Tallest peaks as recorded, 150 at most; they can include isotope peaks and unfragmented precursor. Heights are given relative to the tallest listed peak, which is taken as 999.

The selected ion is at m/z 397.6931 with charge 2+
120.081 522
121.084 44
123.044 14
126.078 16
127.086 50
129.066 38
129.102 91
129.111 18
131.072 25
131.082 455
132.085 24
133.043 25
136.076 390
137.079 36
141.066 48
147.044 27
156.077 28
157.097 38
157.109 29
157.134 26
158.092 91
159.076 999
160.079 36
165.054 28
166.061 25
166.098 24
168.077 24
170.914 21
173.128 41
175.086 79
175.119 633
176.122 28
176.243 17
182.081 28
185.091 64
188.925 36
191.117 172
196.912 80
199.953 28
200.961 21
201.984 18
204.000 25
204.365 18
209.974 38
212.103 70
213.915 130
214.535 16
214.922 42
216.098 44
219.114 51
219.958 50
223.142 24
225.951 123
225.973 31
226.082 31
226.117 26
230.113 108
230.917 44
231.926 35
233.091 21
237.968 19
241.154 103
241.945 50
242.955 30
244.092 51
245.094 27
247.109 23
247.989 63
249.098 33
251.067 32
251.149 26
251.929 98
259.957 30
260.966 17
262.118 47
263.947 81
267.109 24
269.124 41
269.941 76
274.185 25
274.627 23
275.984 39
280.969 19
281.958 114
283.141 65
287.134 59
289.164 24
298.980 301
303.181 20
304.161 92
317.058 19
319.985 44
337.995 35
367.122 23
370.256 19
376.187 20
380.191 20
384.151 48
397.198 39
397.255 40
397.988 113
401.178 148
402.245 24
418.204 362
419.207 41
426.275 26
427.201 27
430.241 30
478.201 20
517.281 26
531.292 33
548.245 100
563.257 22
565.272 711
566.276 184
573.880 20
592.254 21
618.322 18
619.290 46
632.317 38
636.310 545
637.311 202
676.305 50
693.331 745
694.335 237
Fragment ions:
175.12,y_1 +R
304.16,y_2 +E
418.20,y_3 +N
565.27,y_4 +F
283.14,y_4^2
636.31,y_5 +A
693.33,y_6 +G
159.08,b_2 +TG
230.11,b_3 +A
157.11,y_1-H2O
158.09,y_1-NH3
287.13,y_2-NH3
401.18,y_3-NH3
548.25,y_4-NH3
274.63,y_4-NH3^2
676.31,y_6-NH3
141.07,b_2-H2O
212.10,b_3-H2O
131.08,a_2
129.07,int. GA
191.12,int. AF-CO
216.10,int. NE-CO
219.11,int. AF
226.08,int. NE-H2O
244.09,int. NE
262.12,int. FN
120.08,imm(F)
121.08,imm(F) M+1
132.09,a_2 M+1
160.08,b_2 M+1
176.12,y_1 M+1
419.21,y_3 M+1
566.28,y_4 M+1
637.31,y_5 M+1
694.34,y_6 M+1
Leading candidate: TGAFNER - 0.99
PTMs: none
Theoretical neutral mass: 793.3719 Da
Error: -0.3 ppm
Cleavages seen: 6 of 6
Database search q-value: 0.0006
Source protein: Nle1 protein (PTSG_02477, F2U2B2)
Protein positions: 333-339
Residues the ladder does not order: none

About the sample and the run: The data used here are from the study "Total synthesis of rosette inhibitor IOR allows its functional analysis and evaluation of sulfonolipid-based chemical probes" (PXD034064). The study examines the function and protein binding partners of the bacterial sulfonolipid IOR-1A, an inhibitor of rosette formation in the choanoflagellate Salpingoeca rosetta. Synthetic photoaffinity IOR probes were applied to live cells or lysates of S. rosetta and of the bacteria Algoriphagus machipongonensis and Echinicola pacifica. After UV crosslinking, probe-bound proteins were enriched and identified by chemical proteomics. Cleaved with trypsin.